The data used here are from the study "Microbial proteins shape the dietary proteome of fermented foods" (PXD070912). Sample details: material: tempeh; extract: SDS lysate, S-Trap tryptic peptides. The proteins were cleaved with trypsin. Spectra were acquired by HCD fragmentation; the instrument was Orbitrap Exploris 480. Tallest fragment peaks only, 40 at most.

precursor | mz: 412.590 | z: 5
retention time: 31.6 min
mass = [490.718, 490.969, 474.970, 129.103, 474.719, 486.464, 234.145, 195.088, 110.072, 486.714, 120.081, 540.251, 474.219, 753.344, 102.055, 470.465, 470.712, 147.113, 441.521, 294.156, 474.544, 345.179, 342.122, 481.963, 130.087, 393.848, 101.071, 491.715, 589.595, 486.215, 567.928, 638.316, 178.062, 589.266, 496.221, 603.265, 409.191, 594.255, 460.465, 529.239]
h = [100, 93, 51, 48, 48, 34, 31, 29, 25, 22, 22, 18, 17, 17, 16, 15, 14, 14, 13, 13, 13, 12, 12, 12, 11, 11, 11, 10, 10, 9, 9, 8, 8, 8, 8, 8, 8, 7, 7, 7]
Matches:
- VGHM(ox)PSTKEEGHDFQESK - 0.75
- VGHMP(ox)STKEEGHDFQESK - 0.10
- another sequence or form - 0.15
The site of the modification is ambiguous.
Annotated peaks for the leading candidate:
  129.103 a2
  234.145 y2
  110.072 imm(H)
  120.081 imm(F)
  540.251 y14+++
  474.219 y8++
  753.344 y6
  102.055 imm(E)
  147.113 y1
  294.156 b3
  474.544 b13+++
  345.179 y3-H2O
  342.122 internal GHM(ox)
  130.087 y1-NH3
  101.071 imm(Q)
  589.595 y15+++ 13C
  638.316 y5
  589.266 y15+++
  603.265 y10++
  409.191 precursor-NH3^5
  594.255 y10-H2O++